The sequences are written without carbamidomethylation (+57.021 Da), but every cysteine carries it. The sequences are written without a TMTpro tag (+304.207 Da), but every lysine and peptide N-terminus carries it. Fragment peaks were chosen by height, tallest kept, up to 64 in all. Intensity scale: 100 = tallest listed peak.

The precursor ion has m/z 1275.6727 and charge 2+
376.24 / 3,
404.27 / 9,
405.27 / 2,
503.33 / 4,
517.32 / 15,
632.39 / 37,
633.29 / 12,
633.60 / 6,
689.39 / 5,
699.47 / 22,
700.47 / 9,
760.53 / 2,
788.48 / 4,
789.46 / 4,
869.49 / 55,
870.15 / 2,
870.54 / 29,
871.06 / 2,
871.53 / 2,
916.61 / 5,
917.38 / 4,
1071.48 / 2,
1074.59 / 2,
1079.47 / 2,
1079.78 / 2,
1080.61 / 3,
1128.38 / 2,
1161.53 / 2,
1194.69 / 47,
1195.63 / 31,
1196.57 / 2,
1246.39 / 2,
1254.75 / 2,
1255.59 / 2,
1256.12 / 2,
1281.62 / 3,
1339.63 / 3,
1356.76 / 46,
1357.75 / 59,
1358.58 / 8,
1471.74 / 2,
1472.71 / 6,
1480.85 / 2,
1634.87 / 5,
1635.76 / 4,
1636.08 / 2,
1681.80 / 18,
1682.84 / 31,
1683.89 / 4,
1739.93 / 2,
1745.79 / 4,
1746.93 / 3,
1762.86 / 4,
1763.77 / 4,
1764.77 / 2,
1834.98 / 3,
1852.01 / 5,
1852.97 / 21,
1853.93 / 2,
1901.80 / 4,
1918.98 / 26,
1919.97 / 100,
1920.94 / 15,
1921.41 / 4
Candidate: VIN(deam)GVQYDSPTSDGLPVTGIGR, probability 99%
Modifications: deamidation on N3; Calculated mass: 2549.3298 Da; Mass error: +0.4 ppm; Taxon: Streptomyces formicae; Neutral mass: 2549.331 Da; Residues whose order the peaks leave open: P10-T11, S12-D13, G14-L15, P16-V17, T18-R22
Peak assignments: 503.33 = y5; 699.47 = y7; 869.49 = y9; 1071.48 = y11; 1356.76 = y14; 1471.74 = y15; 1634.87 = y16; 1762.86 = y17; 1918.98 = y19; 404.27 = b1; 517.32 = b2; 632.39 = b3; 689.39 = b4; 788.48 = b5; 916.61 = b6; 1194.69 = b8; 1281.62 = b9; 1681.80 = b13; 1852.01 = b15; 1339.63 = y14-NH3; 1745.79 = y17-NH3; 1834.98 = b15-NH3; 376.24 = a1; 760.53 = a5; 405.27 = b1 M+1; 633.29 = b3 M+1; 700.47 = y7 M+1; 1195.63 = b8 M+1; 1635.76 = y16 M+1; 1746.93 = y17-NH3 M+1; 1763.77 = y17 M+1

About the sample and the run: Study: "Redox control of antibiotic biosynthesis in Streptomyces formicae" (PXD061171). Species of origin: Streptomyces formicae. The digestion used trypsin. Instrument and fragmentation method: Orbitrap Eclipse, CID. Fragment tolerance: 0.5 m/z.